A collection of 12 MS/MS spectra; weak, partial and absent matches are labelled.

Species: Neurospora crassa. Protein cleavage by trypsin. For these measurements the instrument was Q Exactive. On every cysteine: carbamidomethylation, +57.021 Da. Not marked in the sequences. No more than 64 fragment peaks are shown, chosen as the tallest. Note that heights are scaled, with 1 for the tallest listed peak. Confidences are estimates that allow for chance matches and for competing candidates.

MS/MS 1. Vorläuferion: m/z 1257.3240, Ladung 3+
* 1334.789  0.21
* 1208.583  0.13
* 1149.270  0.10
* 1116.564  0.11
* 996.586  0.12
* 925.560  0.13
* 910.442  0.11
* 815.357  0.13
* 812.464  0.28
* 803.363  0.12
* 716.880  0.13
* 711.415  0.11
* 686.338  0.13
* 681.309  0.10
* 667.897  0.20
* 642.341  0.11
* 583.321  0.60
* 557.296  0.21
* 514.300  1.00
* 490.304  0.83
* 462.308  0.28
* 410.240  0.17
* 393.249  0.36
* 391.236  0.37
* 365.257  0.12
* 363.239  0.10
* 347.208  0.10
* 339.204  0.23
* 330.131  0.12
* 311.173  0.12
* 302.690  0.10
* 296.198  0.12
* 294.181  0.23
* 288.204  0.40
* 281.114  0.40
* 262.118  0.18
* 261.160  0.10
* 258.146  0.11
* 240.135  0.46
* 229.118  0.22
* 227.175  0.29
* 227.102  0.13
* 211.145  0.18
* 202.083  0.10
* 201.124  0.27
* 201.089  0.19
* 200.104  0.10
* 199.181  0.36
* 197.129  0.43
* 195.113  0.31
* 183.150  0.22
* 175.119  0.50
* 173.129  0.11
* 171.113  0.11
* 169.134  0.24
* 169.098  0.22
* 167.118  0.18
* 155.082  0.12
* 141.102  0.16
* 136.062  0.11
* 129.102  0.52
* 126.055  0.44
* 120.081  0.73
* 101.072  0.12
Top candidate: LLPPPVVPSFNLEDSILSDNSTPLQAITKS[Phospho]PELR at M+2, 85% / another sequence or form, 15%
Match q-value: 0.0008; Protein's organism: Neurospora crassa
Assignments: 175.119 = y1+, 288.204 = y2+, 514.300 = y4+, 681.309 = y5+, 910.442 = y7+, 716.880 = y12++, 227.175 = b2+, 583.321 = y5-H3PO4+, 711.415 = y6-H3PO4+, 812.464 = y7-H3PO4+, 925.560 = y8-H3PO4+, 996.586 = y9-H3PO4+, 1334.789 = y12-H3PO4+, 667.897 = y12-H3PO4++, 1116.564 = y20-H2O++, 199.181 = a2+, 294.181 = PPV internal, 296.198 = PVV internal, 339.204 = PLQ internal, 391.236 = PPPV internal, 393.249 = PPVV internal, 410.240 = PLQA internal, 490.304 = PPPVV internal, 101.072 = immonium Q, 120.081 = immonium F

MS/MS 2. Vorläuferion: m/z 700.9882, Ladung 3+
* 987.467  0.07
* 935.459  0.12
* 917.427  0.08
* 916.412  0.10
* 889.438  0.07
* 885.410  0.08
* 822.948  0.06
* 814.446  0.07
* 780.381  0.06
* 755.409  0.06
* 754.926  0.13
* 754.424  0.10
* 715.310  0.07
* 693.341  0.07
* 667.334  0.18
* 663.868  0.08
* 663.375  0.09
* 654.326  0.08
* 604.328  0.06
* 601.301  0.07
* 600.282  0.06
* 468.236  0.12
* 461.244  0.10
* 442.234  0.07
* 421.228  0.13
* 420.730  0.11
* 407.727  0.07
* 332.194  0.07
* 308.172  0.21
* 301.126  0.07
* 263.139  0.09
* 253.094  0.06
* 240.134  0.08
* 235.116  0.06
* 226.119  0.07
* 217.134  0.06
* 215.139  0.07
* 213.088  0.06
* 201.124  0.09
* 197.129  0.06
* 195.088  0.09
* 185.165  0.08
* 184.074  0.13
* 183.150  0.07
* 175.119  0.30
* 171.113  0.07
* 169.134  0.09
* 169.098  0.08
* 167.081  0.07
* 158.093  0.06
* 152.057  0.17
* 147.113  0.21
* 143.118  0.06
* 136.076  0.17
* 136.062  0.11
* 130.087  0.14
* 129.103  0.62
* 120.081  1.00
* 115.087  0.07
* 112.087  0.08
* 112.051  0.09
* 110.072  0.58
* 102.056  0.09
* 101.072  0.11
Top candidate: LGHYEGLDFSS[Phospho]PQKEGQK at M+1, 80% / LGHYEGLDFS[Phospho]SPQKEGQK at M+1, 5%
The doubt is over which residue is modified.
Protein's organism: Neurospora crassa
Assignments (first sequence): 147.113 = y1+, 332.194 = y3+, 461.244 = y4+, 814.446 = y7+, 407.727 = y7++, 171.113 = b2+, 308.172 = b3+, 600.282 = b5+, 885.410 = b8+, 129.103 = y1-H2O+, 130.087 = y1-NH3+, 442.234 = y8-H3PO4++, 143.118 = a2+, 101.072 = immonium Q, 102.056 = immonium E, 110.072 = immonium H, 120.081 = immonium F, 136.076 = immonium Y

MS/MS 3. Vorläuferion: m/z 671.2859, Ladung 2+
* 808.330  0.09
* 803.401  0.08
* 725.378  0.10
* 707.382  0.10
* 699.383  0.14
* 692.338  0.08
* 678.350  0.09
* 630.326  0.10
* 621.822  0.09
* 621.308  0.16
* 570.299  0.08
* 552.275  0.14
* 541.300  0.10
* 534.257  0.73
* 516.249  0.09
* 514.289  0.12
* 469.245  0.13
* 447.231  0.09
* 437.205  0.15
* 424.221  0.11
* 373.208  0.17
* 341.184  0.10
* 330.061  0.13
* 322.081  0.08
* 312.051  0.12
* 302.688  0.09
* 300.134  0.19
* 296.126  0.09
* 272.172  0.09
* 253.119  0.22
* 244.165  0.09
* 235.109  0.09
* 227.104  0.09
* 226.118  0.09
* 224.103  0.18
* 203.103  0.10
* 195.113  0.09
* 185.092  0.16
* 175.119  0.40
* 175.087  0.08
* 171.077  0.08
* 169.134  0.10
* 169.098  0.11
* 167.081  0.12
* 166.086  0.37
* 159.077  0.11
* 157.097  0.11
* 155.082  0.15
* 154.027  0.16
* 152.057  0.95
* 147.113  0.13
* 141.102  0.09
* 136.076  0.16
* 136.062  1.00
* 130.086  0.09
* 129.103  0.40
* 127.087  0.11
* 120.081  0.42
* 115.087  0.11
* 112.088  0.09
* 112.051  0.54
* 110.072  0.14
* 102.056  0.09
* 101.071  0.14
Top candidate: AST[Phospho]PDKQPPSSF, 50% / AS[Phospho]TPDKQPPSSF, 5% / another sequence or form, 45%
The doubt is over which residue is modified.
Assignments (first sequence): 166.086 = y1+, 253.119 = y2+, 437.205 = y4+, 534.257 = y5+, 159.077 = b2+, 808.330 = b7+, 235.109 = y2-H2O+, 516.249 = y5-H2O+, 322.081 = b3-H2O+, 341.184 = PDK internal, 469.245 = PDKQ internal, 101.071 = immonium Q, 120.081 = immonium F

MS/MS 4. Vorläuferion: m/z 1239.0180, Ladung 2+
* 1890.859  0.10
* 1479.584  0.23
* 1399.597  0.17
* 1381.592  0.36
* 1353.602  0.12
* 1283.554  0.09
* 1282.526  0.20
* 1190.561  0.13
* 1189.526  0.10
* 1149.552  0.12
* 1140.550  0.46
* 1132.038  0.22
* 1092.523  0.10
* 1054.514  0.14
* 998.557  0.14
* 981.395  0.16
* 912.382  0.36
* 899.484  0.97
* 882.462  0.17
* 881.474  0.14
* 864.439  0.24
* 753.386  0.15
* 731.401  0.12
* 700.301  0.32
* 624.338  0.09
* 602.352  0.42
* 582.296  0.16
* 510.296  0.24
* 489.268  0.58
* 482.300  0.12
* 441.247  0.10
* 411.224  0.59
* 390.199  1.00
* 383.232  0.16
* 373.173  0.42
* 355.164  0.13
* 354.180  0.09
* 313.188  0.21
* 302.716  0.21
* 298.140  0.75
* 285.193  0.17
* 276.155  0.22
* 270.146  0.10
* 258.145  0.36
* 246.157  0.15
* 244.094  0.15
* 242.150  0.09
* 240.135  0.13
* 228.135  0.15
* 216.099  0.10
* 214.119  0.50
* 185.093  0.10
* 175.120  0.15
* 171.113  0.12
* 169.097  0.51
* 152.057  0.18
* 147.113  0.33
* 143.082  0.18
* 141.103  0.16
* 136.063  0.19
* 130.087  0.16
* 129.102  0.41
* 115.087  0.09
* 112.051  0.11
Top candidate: GDSS[Phospho]AGSRPDSAT[Phospho]EVPAELVNEK at M+1, 30% / GDS[Phospho]SAGSRPDSAT[Phospho]EVPAELVNEK at M+1, 20% / GDSS[Phospho]AGSRPDS[Phospho]ATEVPAELVNEK at M+1, 20% / GDS[Phospho]SAGSRPDS[Phospho]ATEVPAELVNEK at M+1, 15% / another sequence or form, 15%
The doubt is over which residue is modified.
Assignments (first sequence): 147.113 = y1+, 276.155 = y2+, 390.199 = y3+, 489.268 = y4+, 602.352 = y5+, 731.401 = y6+, 899.484 = y8+, 998.557 = y9+, 129.102 = y1-H2O+, 130.087 = y1-NH3+, 258.145 = y2-H2O+, 373.173 = y3-NH3+, 881.474 = y8-H2O+, 882.462 = y8-NH3+, 700.301 = b8-H3PO4+, 912.382 = b10-H3PO4+, 1479.584 = b15-H3PO4+, 1189.526 = precursor-H3PO4++, 216.099 = AGS internal, 298.140 = PAE internal, 411.224 = PAEL internal, 510.296 = PAELV internal, 624.338 = PAELVN internal

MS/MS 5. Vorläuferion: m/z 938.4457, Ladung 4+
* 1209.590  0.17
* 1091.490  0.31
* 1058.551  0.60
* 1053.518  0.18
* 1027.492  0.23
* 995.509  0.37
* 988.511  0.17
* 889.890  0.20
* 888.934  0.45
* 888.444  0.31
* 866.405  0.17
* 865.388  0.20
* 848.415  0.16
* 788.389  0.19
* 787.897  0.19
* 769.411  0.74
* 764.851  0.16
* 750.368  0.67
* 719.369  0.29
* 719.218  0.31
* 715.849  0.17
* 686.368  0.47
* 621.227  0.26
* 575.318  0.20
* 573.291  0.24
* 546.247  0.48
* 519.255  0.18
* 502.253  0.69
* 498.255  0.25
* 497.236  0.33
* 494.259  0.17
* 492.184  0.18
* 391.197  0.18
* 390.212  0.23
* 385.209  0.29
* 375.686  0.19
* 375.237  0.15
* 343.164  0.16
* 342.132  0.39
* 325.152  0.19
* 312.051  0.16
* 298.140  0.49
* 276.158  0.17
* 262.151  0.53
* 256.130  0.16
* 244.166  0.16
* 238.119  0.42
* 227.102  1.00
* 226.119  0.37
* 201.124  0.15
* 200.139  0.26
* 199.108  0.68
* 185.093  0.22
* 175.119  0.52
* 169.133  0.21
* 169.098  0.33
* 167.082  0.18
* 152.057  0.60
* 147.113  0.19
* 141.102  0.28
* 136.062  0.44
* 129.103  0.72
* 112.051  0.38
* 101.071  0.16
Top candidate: SSGS[Phospho]PVPS[Phospho]PVKAPLQEPQPEAPSASPAPEPVAPEEK at M+2, 30% / SSGS[Phospho]PVPSPVKAPLQEPQPEAPSAS[Phospho]PAPEPVAPEEK at M+2, 5% / another sequence or form, 65%
The doubt is over which residue is modified.
Assignments (first sequence): 147.113 = y1+, 276.158 = y2+, 502.253 = y4+, 573.291 = y5+, 769.411 = y7+, 385.209 = y7++, 995.509 = y9+, 498.255 = y9++, 129.103 = y1-H2O+, 497.236 = b6-H3PO4+, 101.071 = immonium Q

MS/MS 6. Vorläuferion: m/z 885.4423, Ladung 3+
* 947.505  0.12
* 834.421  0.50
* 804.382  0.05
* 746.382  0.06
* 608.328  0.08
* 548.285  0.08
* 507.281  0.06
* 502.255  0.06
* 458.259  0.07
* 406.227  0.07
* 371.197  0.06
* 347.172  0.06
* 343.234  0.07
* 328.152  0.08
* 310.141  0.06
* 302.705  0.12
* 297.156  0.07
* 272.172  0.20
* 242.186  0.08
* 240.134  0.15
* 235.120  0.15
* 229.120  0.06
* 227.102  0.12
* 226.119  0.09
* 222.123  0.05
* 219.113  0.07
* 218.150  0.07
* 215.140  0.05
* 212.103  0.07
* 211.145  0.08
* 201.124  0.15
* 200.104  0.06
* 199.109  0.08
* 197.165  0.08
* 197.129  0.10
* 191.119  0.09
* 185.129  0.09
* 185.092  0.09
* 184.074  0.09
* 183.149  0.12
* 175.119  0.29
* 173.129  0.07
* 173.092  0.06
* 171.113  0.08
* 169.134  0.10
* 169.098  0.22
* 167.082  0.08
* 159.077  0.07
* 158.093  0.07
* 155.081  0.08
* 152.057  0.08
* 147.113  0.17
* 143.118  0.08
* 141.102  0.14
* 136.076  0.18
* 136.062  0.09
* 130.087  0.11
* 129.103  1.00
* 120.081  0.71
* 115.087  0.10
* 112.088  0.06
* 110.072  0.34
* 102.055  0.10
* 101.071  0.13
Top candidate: KLTDY[Phospho]KSSPHVEAAVIPETTSTAK at M+1, 50% / KLTDYKSS[Phospho]PHVEAAVIPETTSTAK at M+1, 30% / KLTDYKS[Phospho]SPHVEAAVIPETTSTAK at M+1, 10%
The doubt is over which residue is modified.
Protein's organism: Neurospora crassa
Assignments (first sequence): 147.113 = y1+, 218.150 = y2+, 406.227 = y4+, 507.281 = y5+, 608.328 = y6+, 834.421 = y8+, 947.505 = y9+, 242.186 = b2+, 343.234 = b3+, 458.259 = b4+, 804.382 = b14++, 129.103 = y1-H2O+, 130.087 = y1-NH3+, 201.124 = y2-NH3+, 310.141 = PET-H2O internal, 328.152 = PET internal, 102.055 = immonium E, 110.072 = immonium H, 136.076 = immonium Y

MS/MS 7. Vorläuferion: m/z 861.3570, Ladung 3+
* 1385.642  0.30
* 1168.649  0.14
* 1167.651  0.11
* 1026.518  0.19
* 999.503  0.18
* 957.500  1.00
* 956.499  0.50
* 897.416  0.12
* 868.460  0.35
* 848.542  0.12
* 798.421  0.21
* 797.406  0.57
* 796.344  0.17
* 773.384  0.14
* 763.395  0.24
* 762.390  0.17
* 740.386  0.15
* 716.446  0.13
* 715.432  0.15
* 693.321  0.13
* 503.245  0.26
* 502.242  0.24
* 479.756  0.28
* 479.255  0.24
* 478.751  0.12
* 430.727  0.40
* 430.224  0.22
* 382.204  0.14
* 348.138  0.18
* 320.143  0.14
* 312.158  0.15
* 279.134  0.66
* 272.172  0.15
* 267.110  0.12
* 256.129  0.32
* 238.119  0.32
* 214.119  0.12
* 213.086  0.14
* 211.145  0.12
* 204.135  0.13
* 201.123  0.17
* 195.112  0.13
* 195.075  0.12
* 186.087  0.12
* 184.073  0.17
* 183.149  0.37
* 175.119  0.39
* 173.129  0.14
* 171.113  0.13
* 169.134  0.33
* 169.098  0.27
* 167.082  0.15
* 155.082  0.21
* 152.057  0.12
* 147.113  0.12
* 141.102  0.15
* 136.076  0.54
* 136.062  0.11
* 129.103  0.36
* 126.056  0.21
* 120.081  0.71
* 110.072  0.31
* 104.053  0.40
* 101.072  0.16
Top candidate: MSFY[Phospho]GDGQMVPASMMAGGGGTVHGR at M+1, 40% / MS[Phospho]FYGDGQMVPASMMAGGGGTVHGR at M+1, 20% / another sequence or form, 40%
The doubt is over which residue is modified.
Assignments (first sequence): 175.119 = y1+, 740.386 = y8+, 797.406 = y9+, 1385.642 = y15+, 693.321 = y15++, 348.138 = b3-H2O+, 186.087 = AGG internal, 238.119 = PAS-H2O internal, 256.129 = PAS internal, 101.072 = immonium Q, 104.053 = immonium M, 110.072 = immonium H, 120.081 = immonium F, 136.076 = immonium Y

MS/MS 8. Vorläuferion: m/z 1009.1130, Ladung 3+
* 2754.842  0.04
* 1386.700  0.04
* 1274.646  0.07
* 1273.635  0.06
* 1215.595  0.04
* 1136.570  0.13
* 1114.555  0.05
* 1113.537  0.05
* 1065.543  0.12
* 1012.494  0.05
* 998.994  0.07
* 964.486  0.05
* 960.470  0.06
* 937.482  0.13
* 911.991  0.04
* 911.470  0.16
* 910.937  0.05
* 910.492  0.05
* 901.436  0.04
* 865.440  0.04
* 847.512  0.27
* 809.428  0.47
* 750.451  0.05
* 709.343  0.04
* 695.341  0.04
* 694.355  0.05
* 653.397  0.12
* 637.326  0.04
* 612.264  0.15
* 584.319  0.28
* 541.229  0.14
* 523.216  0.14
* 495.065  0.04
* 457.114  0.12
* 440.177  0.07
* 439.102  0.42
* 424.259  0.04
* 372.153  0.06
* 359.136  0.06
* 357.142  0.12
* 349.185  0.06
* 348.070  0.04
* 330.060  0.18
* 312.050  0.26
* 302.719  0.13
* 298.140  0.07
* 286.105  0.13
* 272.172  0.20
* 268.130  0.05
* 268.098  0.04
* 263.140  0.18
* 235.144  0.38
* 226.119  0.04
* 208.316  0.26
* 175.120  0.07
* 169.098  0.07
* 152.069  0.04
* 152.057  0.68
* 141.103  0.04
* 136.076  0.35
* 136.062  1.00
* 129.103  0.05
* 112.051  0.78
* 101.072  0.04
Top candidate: YVTSNS[Phospho]PTS[Phospho]PTTVQQHAQQPQPSQPR at M+1, 55% / YVTS[Phospho]NSPTS[Phospho]PTTVQQHAQQPQPSQPR at M+1, 15% / YVT[Phospho]SNSPTS[Phospho]PTTVQQHAQQPQPSQPR at M+1, 5% / another sequence or form, 25%
The doubt is over which residue is modified.
Assignments (first sequence): 175.120 = y1+, 272.172 = y2+, 584.319 = y5+, 809.428 = y7+, 937.482 = y8+, 1065.543 = y9+, 1136.570 = y10+, 1273.635 = y11+, 637.326 = y11++, 865.440 = y15++, 964.486 = y17++, 263.140 = b2+, 694.355 = y6-H2O+, 695.341 = y6-NH3+, 998.994 = y18-H3PO4++, 235.144 = a2+, 101.072 = immonium Q, 136.076 = immonium Y, 1274.646 = y11+ isotope

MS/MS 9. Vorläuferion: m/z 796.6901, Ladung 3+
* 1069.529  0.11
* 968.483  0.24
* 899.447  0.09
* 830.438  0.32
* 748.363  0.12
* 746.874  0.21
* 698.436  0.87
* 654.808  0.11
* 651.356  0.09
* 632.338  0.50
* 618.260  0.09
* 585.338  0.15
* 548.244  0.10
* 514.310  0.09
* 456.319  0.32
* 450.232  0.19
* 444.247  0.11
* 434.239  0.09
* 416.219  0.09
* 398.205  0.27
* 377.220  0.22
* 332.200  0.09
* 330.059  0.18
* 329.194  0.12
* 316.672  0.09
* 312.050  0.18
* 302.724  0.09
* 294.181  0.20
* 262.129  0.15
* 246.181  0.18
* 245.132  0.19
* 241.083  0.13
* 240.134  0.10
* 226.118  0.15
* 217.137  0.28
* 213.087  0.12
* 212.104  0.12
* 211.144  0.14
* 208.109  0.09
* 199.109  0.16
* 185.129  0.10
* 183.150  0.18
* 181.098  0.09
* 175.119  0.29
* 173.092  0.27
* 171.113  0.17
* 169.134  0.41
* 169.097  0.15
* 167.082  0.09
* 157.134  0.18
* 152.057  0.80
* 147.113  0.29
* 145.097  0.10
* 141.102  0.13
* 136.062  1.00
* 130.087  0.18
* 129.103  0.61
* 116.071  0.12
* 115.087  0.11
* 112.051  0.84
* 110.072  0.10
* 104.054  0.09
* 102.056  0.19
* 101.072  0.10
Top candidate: QPLMETTDNTATSS[Phospho]PTPTSTAR at M+1, 55% / another sequence or form, 45%
Assignments: 175.119 = y1+, 434.239 = y4+, 632.338 = y6+, 316.672 = y6++, 830.438 = y8+, 226.118 = b2+, 329.194 = y3-H2O+, 450.232 = y9-H3PO4++, 208.109 = b2-H2O+, 101.072 = a1+, 102.056 = immonium E, 104.054 = immonium M

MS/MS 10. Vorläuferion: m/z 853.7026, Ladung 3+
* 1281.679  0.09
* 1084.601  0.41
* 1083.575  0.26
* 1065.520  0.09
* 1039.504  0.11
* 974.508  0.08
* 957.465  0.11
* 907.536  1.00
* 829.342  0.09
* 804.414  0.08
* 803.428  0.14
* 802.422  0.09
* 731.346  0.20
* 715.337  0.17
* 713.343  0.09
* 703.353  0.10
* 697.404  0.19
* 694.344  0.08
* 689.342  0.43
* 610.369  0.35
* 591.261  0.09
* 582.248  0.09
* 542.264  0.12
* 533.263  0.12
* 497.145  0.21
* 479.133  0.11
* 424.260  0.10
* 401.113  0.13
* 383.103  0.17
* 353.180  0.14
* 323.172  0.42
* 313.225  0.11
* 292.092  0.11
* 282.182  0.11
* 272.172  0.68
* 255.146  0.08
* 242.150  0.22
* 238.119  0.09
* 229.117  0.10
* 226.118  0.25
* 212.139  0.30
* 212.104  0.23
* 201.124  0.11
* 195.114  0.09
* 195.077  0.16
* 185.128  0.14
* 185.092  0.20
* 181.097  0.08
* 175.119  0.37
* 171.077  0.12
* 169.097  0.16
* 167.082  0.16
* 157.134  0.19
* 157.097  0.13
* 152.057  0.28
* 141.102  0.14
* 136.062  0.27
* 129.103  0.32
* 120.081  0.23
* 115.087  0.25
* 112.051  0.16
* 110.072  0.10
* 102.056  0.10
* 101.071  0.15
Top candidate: unidentified

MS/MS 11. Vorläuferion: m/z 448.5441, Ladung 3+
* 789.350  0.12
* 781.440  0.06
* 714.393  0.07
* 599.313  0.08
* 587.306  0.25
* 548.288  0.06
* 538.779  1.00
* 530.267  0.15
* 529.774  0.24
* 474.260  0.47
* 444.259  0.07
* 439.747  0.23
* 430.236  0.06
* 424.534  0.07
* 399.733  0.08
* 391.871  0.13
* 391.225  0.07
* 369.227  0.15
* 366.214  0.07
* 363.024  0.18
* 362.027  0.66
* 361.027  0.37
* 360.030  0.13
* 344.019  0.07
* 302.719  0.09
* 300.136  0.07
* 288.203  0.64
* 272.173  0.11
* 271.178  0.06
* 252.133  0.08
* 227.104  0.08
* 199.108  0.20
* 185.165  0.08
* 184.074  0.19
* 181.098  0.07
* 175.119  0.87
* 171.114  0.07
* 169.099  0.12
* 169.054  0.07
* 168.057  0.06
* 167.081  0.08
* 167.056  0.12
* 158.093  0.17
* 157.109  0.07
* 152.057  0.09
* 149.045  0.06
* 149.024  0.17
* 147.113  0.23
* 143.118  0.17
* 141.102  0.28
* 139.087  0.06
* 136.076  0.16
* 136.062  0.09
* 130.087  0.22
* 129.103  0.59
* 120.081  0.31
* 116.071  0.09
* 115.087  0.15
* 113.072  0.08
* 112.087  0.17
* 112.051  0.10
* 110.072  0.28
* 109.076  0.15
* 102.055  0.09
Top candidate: APES[Phospho]FTRGELR at M+1, 99%
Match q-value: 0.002; Protein's organism: Neurospora crassa
Assignments: 175.119 = y1+, 288.203 = y2+, 474.260 = y4+, 366.214 = y6++, 439.747 = y7++, 424.534 = y10+++, 169.099 = b2+, 157.109 = y1-H2O+, 158.093 = y1-NH3+, 271.178 = y2-NH3+, 714.393 = y6-NH3+, 538.779 = y9-H3PO4++, 587.306 = y10-H3PO4++, 141.102 = a2+, 102.055 = immonium E, 112.087 = immonium R-NH3, 120.081 = immonium F

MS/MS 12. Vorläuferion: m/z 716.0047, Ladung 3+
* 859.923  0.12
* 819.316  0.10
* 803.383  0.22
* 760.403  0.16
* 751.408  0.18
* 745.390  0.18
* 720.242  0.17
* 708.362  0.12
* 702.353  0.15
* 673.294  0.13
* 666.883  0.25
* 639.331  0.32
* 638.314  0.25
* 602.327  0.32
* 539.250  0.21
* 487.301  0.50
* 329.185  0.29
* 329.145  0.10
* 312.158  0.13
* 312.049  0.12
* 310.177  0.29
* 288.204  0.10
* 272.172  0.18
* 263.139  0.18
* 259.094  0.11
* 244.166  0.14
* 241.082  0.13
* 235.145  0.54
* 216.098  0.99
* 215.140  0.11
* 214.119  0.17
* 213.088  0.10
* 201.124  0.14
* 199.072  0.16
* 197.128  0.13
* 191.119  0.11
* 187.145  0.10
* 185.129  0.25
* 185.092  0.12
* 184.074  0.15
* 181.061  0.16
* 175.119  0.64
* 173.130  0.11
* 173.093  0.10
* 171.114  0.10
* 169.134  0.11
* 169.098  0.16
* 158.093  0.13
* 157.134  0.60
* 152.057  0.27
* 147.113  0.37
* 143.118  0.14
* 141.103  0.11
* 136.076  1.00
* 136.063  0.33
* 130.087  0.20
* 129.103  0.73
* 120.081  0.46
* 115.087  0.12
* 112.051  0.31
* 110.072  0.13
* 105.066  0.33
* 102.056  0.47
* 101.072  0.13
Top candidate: SQLIGDSS[Phospho]PIRYASSSSPGR at M+1, 35% / SQLIGDS[Phospho]SPIRYASSSSPGR at M+1, 10% / another sequence or form, 55%
The doubt is over which residue is modified.
Assignments (first sequence): 175.119 = y1+, 639.331 = y12++, 216.098 = b2+, 329.185 = b3+, 158.093 = y1-NH3+, 803.383 = y16-H3PO4++, 199.072 = b2-NH3+, 312.158 = b3-NH3+, 859.923 = b17-H3PO4++, 329.145 = SSPG internal, 101.072 = immonium Q, 136.076 = immonium Y